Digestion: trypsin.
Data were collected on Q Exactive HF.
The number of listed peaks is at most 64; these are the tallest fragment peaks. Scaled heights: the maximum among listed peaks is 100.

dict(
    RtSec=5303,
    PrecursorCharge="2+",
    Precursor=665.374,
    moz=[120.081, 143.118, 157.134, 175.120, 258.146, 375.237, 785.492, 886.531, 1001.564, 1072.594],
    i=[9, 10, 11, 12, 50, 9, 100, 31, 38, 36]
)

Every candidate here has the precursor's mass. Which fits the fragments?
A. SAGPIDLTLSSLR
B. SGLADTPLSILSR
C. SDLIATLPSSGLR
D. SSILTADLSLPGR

Choice B, SGLADTPLSILSR. Matched b and y ions by option: 2 for A, 7 for B, 1 for C and 2 for D.

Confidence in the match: confident
Peaks accounted for:
y1+	175.120
y3+	375.237
y7+	785.492
y8+	886.531
y9+	1001.564
y10+	1072.594
b3+	258.146